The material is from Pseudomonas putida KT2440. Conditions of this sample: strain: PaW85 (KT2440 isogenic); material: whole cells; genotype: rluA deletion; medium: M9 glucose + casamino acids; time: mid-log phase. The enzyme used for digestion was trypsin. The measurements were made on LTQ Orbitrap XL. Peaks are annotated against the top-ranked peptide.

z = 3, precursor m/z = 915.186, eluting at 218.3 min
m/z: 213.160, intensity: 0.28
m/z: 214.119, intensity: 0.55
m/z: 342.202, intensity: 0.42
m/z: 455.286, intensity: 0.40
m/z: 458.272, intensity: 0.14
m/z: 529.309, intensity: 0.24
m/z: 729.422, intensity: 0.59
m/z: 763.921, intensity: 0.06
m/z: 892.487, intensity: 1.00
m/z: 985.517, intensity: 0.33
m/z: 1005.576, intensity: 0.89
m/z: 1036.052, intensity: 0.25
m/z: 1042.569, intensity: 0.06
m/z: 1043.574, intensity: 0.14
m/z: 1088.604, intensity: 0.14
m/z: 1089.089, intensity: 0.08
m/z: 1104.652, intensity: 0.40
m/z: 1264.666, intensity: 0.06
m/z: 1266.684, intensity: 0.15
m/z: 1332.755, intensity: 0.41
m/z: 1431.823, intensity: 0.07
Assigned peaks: {"458.27": "y4", "529.31": "y5 +A", "729.42": "y7 +SL", "892.49": "y8 +Y", "1005.58": "y9 +I", "1104.65": "y10 +V", "1332.76": "y12 +DL", "1431.82": "y13 +V", "1088.60": "y20^2", "213.16": "b2 +VI", "342.20": "b3 +E", "455.29": "b4 +L", "763.92": "b14^2", "1042.57": "b19-18^2"}
Ranked matches:
  VIELIKNEMGGKVDLVIYSLASPVR	0.99
PTMs: none; Calculated mass: 2742.5354 Da; Intensity explained: 77%; Bond coverage: 13 of 24; Protein match: Enoyl-[acyl-carrier-protein] reductase [NADH] (fabV, Q88E33); Position in protein: 122-146; Protein's organism: Pseudomonas putida; Measured neutral mass: 2742.536 Da; Residues the ladder does not order: V1-I2, K6-K12, S19-L20, S22-R25